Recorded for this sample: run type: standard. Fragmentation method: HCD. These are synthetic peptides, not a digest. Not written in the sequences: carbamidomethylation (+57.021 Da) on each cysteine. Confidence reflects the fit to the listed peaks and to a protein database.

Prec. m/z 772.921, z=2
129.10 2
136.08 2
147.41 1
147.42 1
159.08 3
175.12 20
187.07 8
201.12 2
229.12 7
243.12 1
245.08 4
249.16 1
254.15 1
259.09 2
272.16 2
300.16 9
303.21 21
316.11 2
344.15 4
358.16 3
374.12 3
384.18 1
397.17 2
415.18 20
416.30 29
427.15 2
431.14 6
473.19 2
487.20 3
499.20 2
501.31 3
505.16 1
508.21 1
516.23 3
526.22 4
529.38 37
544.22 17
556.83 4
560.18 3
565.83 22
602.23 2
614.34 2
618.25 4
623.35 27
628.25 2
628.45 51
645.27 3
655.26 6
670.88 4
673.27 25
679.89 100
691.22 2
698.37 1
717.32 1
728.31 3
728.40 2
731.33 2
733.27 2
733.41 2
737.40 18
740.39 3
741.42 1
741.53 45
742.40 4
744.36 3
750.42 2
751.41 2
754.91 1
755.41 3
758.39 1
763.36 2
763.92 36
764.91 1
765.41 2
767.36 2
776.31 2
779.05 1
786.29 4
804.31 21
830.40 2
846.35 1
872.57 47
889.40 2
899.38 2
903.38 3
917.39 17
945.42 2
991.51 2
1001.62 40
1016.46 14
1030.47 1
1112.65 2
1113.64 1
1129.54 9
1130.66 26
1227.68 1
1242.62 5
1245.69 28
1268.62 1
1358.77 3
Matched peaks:
175.12	y1 +R
303.21	y2 +K
416.30	y3 +L
529.38	y4 +L
628.45	y5 +V
741.53	y6 +I
872.57	y7 +M
1001.62	y8 +E
501.31	y8 2+
1130.66	y9 +E
565.83	y9 2+
1245.69	y10 +D
623.35	y10 2+
1358.77	y11 +L
679.89	y11 2+
737.40	y12 2+ +D
187.07	b2 +AD
300.16	b3 +L
415.18	b4 +D
544.22	b5 +E
673.27	b6 +E
804.31	b7 +M
917.39	b8 +I
1016.46	b9 +V
1129.54	b10 +L
1242.62	b11 +L
1112.65	y9-H2O
1113.64	y9-NH3
556.83	y9-H2O 2+
1227.68	y10-H2O
614.34	y10-H2O 2+
670.88	y11-H2O 2+
728.40	y12-H2O 2+
397.17	b4-H2O
526.22	b5-H2O
655.26	b6-H2O
786.29	b7-H2O
899.38	b8-H2O
159.08	a2
272.16	a3
516.23	a5
645.27	a6
776.31	a7
889.40	a8
763.92	p-H2O 2+
201.12	int DL-CO
229.12	int DL
245.08	int DE
259.09	int EE
344.15	int DLD
358.16	int LDE
374.12	int DEE
473.19	int DLDE
487.20	int LDEE
505.16	int DEEM
Candidate sequences:
  ADLDEEMIVLLKR	99%
Chemical formula: C67H117N17O22S | Cleavages seen: 12 of 12 | Neutral mass: 1543.827 Da | Residues whose order the peaks leave open: none